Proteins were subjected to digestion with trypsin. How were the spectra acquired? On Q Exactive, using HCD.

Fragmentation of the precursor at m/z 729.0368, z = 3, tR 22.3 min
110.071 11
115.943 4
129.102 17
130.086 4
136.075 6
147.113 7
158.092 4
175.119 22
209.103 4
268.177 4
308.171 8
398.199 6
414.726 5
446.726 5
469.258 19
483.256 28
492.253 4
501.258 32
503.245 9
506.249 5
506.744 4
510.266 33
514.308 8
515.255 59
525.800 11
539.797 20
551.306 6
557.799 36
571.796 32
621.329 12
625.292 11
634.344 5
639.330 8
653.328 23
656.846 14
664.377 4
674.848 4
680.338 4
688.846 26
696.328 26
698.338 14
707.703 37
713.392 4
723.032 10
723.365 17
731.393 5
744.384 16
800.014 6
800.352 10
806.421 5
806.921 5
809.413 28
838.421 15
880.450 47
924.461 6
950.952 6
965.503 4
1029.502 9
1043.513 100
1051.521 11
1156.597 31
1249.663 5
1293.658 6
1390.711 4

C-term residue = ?
Residue: arginine (R).

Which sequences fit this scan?
KRHEM[+15.9949]PPHIYAIADTAYR
ID confidence: secure
Competing matches: nothing close

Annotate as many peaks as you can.
1043.513 y9; 515.255 b8 2+; 880.450 y8; 707.703 p-CH4SO 3+; 510.266 y4; 571.796 b9 2+; 1156.597 y10; 809.413 y7; 696.328 y6; 688.846 b11 2+; 653.328 b10 2+; 175.119 y1; 723.365 p-NH3 3+; 744.384 y13 2+; 838.421 b14 2+; 698.338 b5; 625.292 y5; 110.071 immonium H; 723.032 p-H2O 3+; 1029.502 b8; 950.952 y16 2+; 1293.658 y11; 398.199 b6 2+; 136.075 immonium Y; 551.306 b4; 924.461 b16 2+; 634.344 b5-CH4SO; 506.249 b8-H2O 2+; 731.393 b6-CH4SO; 446.726 b7 2+; 965.503 b8-CH4SO; 1390.711 y12; 268.177 b2-NH3; 506.744 b8-NH3 2+; 158.092 y1-NH3; 492.253 y4-H2O

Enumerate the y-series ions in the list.
y1, y4, y5, y6, y7, y8, y9, y10, y11, y12, y13 and y16.